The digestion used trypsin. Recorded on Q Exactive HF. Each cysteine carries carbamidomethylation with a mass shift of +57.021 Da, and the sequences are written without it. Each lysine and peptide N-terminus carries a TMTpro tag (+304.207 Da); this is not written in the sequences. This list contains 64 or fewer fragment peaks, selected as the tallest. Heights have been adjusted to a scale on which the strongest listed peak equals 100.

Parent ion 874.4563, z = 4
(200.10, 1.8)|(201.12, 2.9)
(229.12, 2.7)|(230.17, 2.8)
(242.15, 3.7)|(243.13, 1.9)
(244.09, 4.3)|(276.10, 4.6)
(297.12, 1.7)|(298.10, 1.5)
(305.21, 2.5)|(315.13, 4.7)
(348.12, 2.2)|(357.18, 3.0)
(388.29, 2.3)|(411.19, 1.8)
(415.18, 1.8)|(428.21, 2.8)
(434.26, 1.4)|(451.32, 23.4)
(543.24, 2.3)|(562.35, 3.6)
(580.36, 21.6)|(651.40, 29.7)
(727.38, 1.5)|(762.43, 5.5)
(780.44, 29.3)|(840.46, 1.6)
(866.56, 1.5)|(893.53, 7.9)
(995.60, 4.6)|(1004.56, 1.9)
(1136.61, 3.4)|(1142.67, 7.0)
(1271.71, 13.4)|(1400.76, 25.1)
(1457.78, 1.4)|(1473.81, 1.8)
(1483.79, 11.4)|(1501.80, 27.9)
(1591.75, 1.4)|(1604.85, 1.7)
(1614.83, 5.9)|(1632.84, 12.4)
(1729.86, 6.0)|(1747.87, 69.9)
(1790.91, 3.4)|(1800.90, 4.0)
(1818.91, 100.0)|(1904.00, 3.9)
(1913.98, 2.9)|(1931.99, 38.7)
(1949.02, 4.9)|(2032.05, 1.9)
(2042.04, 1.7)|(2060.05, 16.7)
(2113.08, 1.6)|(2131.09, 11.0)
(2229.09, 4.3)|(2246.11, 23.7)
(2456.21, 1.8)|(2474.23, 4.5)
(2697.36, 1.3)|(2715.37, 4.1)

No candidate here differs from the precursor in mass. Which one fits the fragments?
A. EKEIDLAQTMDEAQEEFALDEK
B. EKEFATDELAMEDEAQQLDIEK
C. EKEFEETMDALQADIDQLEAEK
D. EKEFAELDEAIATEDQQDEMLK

Answer: C
Matched b and y ions per candidate: 5 for A, 6 for B, 22 for C and 5 for D.

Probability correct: 99%
Annotated peaks:
internal-QA: 200.10
internal-DI-CO: 201.12
internal-DI: 229.12
internal-LQ: 242.15
internal-LE: 243.13
internal-DQ: 244.09
cleaved tag: 305.21
internal-QAD: 315.13
internal-TMD: 348.12
internal-IDQ: 357.18
internal-ADID: 415.18
internal-DALQ: 428.21
b1: 434.26
y1: 451.32
y2-H2O: 562.35
y2: 580.36
y3: 651.40
y4-H2O: 762.43
y4: 780.44
b2: 866.56
y5: 893.53
b3: 995.60
y6-NH3: 1004.56
y7: 1136.61
b4: 1142.67
b5: 1271.71
b6: 1400.76
a7: 1473.81
b7-H2O: 1483.79
b7: 1501.80
a8: 1604.85
b8-H2O: 1614.83
b8: 1632.84
b9-H2O: 1729.86
b9: 1747.87
a10: 1790.91
b10-H2O: 1800.90
b10: 1818.91
a11: 1904.00
b11-H2O: 1913.98
b11: 1931.99
a12: 2032.05
b12-H2O: 2042.04
b12: 2060.05
b13-H2O: 2113.08
b13: 2131.09
b14-NH3: 2229.09
b14: 2246.11
b16-H2O: 2456.21
b16: 2474.23
b18-H2O: 2697.36
b18: 2715.37